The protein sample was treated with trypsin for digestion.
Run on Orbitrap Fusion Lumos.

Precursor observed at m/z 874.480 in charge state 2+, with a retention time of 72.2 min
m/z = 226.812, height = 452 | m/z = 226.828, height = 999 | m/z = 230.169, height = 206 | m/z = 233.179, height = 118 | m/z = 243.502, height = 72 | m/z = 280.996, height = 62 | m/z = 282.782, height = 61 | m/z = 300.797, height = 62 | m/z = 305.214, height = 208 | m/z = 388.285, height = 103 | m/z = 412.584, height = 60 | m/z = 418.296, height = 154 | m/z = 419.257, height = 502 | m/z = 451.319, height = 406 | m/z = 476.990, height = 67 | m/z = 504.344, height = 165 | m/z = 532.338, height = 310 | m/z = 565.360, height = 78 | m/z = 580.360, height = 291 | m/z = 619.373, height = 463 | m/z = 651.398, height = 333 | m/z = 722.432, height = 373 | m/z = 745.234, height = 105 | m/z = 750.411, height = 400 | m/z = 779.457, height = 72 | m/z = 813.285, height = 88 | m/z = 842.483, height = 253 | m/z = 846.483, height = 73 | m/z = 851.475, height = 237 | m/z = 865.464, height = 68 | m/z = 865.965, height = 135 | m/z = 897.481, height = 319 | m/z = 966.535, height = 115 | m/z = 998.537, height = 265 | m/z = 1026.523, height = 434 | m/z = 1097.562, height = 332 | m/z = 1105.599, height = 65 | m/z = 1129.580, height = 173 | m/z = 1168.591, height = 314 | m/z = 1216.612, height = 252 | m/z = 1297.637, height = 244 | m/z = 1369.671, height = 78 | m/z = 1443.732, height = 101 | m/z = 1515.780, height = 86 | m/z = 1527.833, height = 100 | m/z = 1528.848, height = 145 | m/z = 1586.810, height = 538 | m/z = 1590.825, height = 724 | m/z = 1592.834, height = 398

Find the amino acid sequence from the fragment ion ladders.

Neutral precursor mass: 1746.945 Da, from m/z 874.480 at charge 2+.

The y-ion series, read from the C-terminus, with a start of 19.018 (water plus a proton):
y1 451.319: +432.301 = K(+304.21)
y2 580.360: +129.041 = E
y3 651.398: +71.038 = A
y4 722.432: +71.034 = A
y5 851.475: +129.043 = E
y6 998.537: +147.062 = F
y7 1129.580: +131.043 = M
y8 1216.612: +87.032 = S
Gap between the last y ion and the whole peptide (MH+): 531.34 = a gap that could be A + R, or L/I + N, or Q + V, after taking off the terminal +304.21

b-ion ladder, read starting at the N-terminus, from a single proton (1.007):
b1 419.257: +418.250 = N with the terminal +304.21
b2 532.338: +113.081 = L/I
b3 619.373: +87.035 = S
b4 750.411: +131.038 = M
b5 897.481: +147.070 = F
b6 1026.523: +129.042 = E
b7 1097.562: +71.039 = A
b8 1168.591: +71.029 = A
b9 1297.637: +129.046 = E
From the last b ion to the whole peptide (MH+, less water): 432.31 = K(+304.21)

The peptide that matches is (+304.21)-NLSMFEAAEK(+304.21), with a calculated mass of 1746.947 Da. The mass differences alone cannot distinguish L from I.

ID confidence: 99%
Matched peaks:
305.214	tag ion
419.257	b1
451.319	y1
504.344	a2
532.338	b2
580.360	y2
619.373	b3
651.398	y3
722.432	y4
750.411	b4
851.475	y5
865.464	precursor-18^2
865.965	precursor-17^2
897.481	b5
998.537	y6
1026.523	b6
1097.562	b7
1129.580	y7
1168.591	b8
1216.612	y8
1297.637	b9